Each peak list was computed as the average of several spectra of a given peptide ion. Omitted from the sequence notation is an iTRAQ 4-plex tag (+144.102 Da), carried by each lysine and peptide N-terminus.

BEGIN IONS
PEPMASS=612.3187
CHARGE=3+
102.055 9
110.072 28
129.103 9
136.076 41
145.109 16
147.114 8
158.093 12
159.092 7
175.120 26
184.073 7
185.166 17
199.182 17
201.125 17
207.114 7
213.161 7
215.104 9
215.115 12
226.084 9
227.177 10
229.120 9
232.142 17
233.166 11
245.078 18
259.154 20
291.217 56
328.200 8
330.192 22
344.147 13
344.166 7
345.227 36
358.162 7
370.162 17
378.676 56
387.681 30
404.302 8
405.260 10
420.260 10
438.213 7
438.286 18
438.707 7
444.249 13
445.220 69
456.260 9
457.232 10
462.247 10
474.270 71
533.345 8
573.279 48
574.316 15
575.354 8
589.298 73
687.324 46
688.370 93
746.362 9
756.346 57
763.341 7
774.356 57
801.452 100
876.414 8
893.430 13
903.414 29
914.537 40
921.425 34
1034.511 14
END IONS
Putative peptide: NADQNSFIIVDELGR [99%]
Elemental formula: C76[13C]3H127N22[15N]O27
Calculated monoisotopic mass: 1833.9343 Da
Explained intensity: 70%
Residues the ladder does not order: none
What each peak is: 102.055 imm. E; 145.109 cleaved tag; 158.093 y1-17; 175.120 y1; 185.166 int. IV-28; 199.182 int. II-28; 213.161 int. IV; 215.104 int. VD; 215.115 y2-17; 227.177 int. II; 232.142 y2; 245.078 int. DE; 259.154 b1; 328.200 y3-17; 330.192 b2; 344.147 int. VDE; 345.227 y3; 358.162 int. DEL; 445.220 b3; 456.260 y4-18; 457.232 int. IVDE; 474.270 y4; 573.279 b4; 589.298 y5; 687.324 b5; 688.370 y6; 746.362 a6; 756.346 b6-18; 774.356 b6; 801.452 y7; 893.430 a7; 903.414 b7-18; 914.537 y8; 921.425 b7; 1034.511 b8

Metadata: This one is from Plasmodium falciparum. Frag. method: HCD.